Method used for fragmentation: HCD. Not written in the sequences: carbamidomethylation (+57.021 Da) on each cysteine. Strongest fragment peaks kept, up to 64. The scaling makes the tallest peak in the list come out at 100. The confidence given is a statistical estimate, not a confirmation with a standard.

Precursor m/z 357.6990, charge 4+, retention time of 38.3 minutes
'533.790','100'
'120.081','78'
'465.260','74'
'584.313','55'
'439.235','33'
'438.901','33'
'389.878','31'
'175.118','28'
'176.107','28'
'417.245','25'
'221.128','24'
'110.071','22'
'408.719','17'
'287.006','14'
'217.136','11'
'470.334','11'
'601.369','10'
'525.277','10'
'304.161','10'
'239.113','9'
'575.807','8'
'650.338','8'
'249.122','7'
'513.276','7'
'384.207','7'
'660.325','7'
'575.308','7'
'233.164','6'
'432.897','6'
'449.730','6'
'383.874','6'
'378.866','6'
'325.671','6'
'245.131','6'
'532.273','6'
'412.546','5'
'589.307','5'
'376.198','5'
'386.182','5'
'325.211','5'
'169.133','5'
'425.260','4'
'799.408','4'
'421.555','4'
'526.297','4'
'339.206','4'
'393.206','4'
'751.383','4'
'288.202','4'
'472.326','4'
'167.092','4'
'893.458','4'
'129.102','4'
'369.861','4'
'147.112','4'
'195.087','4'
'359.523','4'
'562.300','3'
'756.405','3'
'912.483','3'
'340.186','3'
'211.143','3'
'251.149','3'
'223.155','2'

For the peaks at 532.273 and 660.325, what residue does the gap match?
gap=128.052; residue=glutamine (Q); residue mass=128.059

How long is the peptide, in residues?
The peptide has 11 residues.

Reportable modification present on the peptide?
Nope.

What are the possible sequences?
1) LFTHLRQDLER 99%

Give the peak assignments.
- H immonium, 110.071
- F immonium, 120.081
- y1, 175.118
- FT-CO internal, 221.128
- HL-CO internal, 223.155
- a2, 233.164
- TH internal, 239.113
- FT internal, 249.122
- HL internal, 251.149
- y2, 304.161
- FTH internal, 386.182
- y9 3+, 389.878
- y6 2+, 408.719
- y3, 417.245
- y10 3+, 438.901
- y10 3+ 13C, 439.235
- y7 2+, 465.260
- LRQD internal, 513.276
- y8-NH3 2+, 525.277
- y4, 532.273
- y8 2+, 533.790
- y9-H2O 2+, 575.308
- y9-H2O 2+ 13C, 575.807
- y9 2+, 584.313
- y5, 660.325
- y6-NH3, 799.408
- y7-NH3, 912.483